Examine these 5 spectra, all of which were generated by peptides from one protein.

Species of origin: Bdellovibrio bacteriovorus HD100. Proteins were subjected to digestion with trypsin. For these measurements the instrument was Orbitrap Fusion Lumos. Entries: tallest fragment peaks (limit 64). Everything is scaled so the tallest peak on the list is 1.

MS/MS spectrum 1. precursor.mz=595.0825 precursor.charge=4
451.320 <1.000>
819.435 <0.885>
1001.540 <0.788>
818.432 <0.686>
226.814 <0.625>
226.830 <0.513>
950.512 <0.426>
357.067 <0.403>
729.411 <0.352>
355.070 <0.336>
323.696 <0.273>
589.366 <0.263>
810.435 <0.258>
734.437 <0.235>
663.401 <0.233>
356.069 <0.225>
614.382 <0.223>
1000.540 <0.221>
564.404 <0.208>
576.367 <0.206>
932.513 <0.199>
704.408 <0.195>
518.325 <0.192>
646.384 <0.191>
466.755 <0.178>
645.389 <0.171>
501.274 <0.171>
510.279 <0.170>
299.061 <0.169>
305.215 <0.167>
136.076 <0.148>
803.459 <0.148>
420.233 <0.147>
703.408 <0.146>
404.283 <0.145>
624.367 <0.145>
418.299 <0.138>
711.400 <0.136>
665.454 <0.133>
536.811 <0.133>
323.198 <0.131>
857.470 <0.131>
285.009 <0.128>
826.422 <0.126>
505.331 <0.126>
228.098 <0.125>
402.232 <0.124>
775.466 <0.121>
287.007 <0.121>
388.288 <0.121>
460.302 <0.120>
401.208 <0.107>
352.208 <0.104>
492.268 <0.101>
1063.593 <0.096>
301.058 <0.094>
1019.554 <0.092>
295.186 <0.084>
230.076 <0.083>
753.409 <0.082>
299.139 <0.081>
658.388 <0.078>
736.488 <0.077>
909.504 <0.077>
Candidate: (tmtpro)-ISASASEIVSGTLQDYK(tmtpro)
Confidence in the match: very strong, 99%
Annotated peaks: y1 at 451.320 | y2 at 614.382 | y3 at 729.411 | y4 at 857.470 | b1 at 418.299 | b2 at 505.331 | b3 at 576.367 | b4 at 663.401 | b5 at 734.437 | b7 at 950.512 | b8 at 1063.593 | y3-18 at 711.400 | y4-18^2 at 420.233 | b4-18 at 645.389 | b6-18 at 803.459 | immonium Y at 136.076 | intact tag at 305.215

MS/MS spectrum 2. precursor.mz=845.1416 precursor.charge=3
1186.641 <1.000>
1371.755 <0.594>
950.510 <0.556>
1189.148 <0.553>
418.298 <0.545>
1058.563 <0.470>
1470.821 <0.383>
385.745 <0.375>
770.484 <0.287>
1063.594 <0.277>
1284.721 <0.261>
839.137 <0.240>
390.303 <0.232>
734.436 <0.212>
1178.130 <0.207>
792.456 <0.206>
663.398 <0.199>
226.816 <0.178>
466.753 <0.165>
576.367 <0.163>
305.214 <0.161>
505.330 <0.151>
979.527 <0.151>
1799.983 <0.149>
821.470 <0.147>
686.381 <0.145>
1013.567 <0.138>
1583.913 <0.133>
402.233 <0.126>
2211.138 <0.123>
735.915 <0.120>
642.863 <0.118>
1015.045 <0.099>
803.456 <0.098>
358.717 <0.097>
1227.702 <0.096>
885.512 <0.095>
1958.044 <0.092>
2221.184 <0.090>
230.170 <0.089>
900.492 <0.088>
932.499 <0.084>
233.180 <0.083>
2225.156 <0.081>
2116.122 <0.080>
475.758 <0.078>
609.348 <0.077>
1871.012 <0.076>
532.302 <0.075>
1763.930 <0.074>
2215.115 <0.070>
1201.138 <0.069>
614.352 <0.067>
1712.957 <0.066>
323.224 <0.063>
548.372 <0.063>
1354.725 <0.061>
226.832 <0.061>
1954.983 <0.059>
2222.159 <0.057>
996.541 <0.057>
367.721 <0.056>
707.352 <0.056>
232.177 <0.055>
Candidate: (tmtpro)-ISASASEIVSGTLQDYK(tmtpro)R
Confidence in the match: very strong, 99%
Annotated peaks: y3 at 770.484 | y3^2 at 385.745 | y4 at 885.512 | y5 at 1013.567 | y7 at 1227.702 | y7^2 at 614.352 | y8 at 1284.721 | y8^2 at 642.863 | y9 at 1371.755 | y9^2 at 686.381 | y10 at 1470.821 | y10^2 at 735.915 | y11 at 1583.913 | y11^2 at 792.456 | y12 at 1712.957 | y13 at 1799.983 | y13^2 at 900.492 | y14 at 1871.012 | y15 at 1958.044 | y15^2 at 979.527 | y16^2 at 1015.045 | y17 at 2116.122 | y17^2 at 1058.563 | b1 at 418.298 | b2 at 505.330 | b3 at 576.367 | b4 at 663.398 | b5 at 734.436 | b6 at 821.470 | b7 at 950.510 | b8 at 1063.594 | b15 at 1763.930 | y5-17 at 996.541 | y9-17 at 1354.725 | b6-18 at 803.456 | b7-18 at 932.499 | a1 at 390.303 | a3 at 548.372 | p-18^3 at 839.137 | intact tag at 305.214

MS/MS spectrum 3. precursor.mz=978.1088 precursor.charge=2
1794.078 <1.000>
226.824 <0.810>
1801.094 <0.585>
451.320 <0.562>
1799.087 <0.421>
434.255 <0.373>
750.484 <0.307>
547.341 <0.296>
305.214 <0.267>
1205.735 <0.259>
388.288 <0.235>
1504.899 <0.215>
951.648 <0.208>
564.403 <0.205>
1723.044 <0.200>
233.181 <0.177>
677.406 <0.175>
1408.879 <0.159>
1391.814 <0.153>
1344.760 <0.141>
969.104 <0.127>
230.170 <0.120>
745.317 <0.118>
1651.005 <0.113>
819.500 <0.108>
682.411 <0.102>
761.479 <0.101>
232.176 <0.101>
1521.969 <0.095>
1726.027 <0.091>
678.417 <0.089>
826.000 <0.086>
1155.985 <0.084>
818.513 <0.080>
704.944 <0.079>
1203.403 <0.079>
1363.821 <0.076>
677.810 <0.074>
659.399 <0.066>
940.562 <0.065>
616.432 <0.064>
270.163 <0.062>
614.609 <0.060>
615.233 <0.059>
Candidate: (tmtpro)-EIK(tmtpro)PEWLK(tmtpro)
Confidence in the match: strong, 95%
Annotated peaks: y1 at 451.320 | y2 at 564.403 | y3 at 750.484 | y6 at 1408.879 | y6^2 at 704.944 | y7 at 1521.969 | y7^2 at 761.479 | b1 at 434.255 | b2 at 547.341 | b5 at 1205.735 | b6 at 1391.814 | b7 at 1504.899 | a3 at 951.648 | a6 at 1363.821 | p-18^2 at 969.104 | internal K(tmtpro)PE at 659.399 | intact tag at 305.214

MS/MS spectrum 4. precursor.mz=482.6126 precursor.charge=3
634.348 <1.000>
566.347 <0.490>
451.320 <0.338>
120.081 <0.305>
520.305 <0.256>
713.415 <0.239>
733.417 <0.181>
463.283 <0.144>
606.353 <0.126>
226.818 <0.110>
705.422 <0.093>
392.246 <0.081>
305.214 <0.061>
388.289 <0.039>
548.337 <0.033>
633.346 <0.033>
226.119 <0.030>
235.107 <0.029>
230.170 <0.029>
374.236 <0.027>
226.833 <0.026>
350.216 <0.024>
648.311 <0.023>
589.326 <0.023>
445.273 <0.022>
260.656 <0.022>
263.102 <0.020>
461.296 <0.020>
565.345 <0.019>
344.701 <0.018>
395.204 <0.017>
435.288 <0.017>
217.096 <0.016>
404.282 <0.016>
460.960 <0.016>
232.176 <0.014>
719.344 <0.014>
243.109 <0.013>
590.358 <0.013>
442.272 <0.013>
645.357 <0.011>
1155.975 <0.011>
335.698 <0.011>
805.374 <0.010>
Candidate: (tmtpro)-SAGNVFDK(tmtpro)
Confidence in the match: very strong, 99%
Annotated peaks: y1 at 451.320 | y2 at 566.347 | y3 at 713.415 | b1 at 392.246 | b2 at 463.283 | b3 at 520.305 | b4 at 634.348 | b5 at 733.417 | y2-18 at 548.337 | b2-18 at 445.273 | a2 at 435.288 | a4 at 606.353 | a5 at 705.422 | internal FD-28 at 235.107 | internal AGN at 243.109 | internal FD at 263.102 | immonium F at 120.081 | intact tag at 305.214

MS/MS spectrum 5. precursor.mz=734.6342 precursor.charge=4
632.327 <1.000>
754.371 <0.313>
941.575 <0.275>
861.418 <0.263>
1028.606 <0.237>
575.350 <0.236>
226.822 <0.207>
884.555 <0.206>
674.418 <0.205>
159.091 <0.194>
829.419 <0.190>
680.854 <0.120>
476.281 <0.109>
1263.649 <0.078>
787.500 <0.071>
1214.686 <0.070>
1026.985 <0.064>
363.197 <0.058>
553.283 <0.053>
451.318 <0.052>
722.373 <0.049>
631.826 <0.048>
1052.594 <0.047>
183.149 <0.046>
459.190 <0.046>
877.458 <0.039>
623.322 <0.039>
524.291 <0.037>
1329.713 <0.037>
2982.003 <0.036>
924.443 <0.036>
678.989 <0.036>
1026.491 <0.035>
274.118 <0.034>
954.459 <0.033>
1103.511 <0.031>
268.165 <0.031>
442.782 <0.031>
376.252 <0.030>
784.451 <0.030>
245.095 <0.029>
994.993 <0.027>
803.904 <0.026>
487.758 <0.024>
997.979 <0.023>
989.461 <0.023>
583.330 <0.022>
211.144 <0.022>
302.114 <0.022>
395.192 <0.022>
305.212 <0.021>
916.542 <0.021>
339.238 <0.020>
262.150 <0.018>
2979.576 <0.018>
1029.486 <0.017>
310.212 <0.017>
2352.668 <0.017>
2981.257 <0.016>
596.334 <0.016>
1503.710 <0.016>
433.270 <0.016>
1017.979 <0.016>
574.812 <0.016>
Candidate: (tmtpro)-AESALRDTDPM(ox)VDWSGPLVVLTSR
Confidence in the match: very strong, 99%
Annotated peaks: y2 at 262.150 | y3 at 363.197 | y4 at 476.281 | y5 at 575.350 | y6 at 674.418 | y7 at 787.500 | y8 at 884.555 | y8^2 at 442.782 | y9 at 941.575 | y10 at 1028.606 | y11 at 1214.686 | y12 at 1329.713 | b1 at 376.252 | b7^2 at 524.291 | b8^2 at 574.812 | b9 at 1263.649 | b9^2 at 632.327 | b10^2 at 680.854 | b11^2 at 754.371 | b12^2 at 803.904 | b13^2 at 861.418 | b14^2 at 954.459 | b15^2 at 997.979 | b16^2 at 1026.491 | b9-18^2 at 623.322 | b15-17^2 at 989.461 | b16-17^2 at 1017.979 | internal PL-28 at 183.149 | internal PL at 211.144 | internal PM(ox) at 245.095 | internal GPL at 268.165 | internal WS at 274.118 | internal DW at 302.114 | internal PLV at 310.212 | internal DPM(ox)V at 459.190 | immonium W at 159.091 | intact tag at 305.212 | b16^2 M+1 at 1026.985

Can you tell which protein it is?
Tail-specific protease (prc, Q6MP94).

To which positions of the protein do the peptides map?
SAGNVFDK (87-94), AESALRDTDPMVDWSGPLVVLTSR (430-453), ISASASEIVSGTLQDYK (454-470), ISASASEIVSGTLQDYKR (454-471), EIKPEWLK (567-574).

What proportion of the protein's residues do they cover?
58 of its 673 residues (9%).